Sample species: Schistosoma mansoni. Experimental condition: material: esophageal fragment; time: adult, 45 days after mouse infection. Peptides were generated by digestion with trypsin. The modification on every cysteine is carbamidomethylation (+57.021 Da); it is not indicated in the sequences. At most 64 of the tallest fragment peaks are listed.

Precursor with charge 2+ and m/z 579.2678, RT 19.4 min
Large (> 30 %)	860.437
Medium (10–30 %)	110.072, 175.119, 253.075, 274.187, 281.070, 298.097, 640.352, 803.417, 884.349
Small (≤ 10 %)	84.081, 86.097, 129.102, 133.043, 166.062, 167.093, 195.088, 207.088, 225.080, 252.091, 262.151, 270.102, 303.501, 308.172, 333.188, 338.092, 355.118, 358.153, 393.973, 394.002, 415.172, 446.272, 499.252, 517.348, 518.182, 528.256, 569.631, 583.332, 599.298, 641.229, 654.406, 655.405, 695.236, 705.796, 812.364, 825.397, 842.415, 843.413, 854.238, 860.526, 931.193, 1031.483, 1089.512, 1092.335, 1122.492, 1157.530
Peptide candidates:
- CHGYGHIASR, probability 99%
PTMs: only the fixed ones
Elemental formula: C48H72N18O14S
Calculated mass: 1156.5196 Da
Intensity explained: 65%
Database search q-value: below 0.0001
Protein's organism: Schistosoma mansoni
Observed mass: 1156.521 Da
Residues whose order the peaks leave open: none
Peak labels: y8 860.44, b2 298.10, y7 803.42, y6 640.35, immonium H 110.07, y1 175.12, b3 355.12, y4 446.27, a2 270.10, parent 1157.53, y3 333.19, y5 583.33, y8-NH3 843.41, internal-HGYG 415.17, internal-HG 195.09, immonium L/I 86.10, y9^2 499.25, y2 262.15, b4 518.18, internal-HG-CO 167.09, internal-HGY 358.15, a1 133.04, internal-GHI 308.17